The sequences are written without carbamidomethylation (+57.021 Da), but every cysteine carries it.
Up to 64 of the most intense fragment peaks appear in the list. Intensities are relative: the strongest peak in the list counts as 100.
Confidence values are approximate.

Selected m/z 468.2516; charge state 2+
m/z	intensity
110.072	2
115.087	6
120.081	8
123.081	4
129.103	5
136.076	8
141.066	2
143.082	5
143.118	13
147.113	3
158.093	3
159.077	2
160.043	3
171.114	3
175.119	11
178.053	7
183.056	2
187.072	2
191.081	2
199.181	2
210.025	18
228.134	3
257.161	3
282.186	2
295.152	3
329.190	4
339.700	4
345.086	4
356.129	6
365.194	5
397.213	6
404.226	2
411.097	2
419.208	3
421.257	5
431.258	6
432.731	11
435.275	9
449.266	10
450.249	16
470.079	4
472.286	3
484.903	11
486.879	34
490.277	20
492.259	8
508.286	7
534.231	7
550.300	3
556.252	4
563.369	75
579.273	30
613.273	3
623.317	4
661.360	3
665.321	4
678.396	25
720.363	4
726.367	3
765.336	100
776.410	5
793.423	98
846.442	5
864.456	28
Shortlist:
1. AADDFRLK (confidence 75%)
2. AADDFRIK (confidence 25%)
These differ only by I and L, which have the same mass.
Fragment annotation (best match):
ion	m/z
y1	147.113
y4	563.369
y4++	282.186
y5	678.396
y5++	339.700
y6	793.423
y6++	397.213
y7	864.456
y7++	432.731
b2	143.082
y1-H2O	129.103
y5-NH3	661.360
y7-H2O	846.442
a2	115.087
int DDFR	534.231
imm(F)	120.081

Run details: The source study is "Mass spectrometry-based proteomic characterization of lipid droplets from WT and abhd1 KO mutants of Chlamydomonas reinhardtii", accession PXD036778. Sample: Chlamydomonas reinhardtii. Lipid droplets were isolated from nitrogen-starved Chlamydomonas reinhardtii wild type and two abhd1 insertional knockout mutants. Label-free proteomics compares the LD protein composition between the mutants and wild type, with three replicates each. Sample details: material: isolated lipid droplets; treatment: nitrogen starvation; genotype: abhd1-2 knockout. Protease used: trypsin. The mass spectrometer was Q Exactive HF.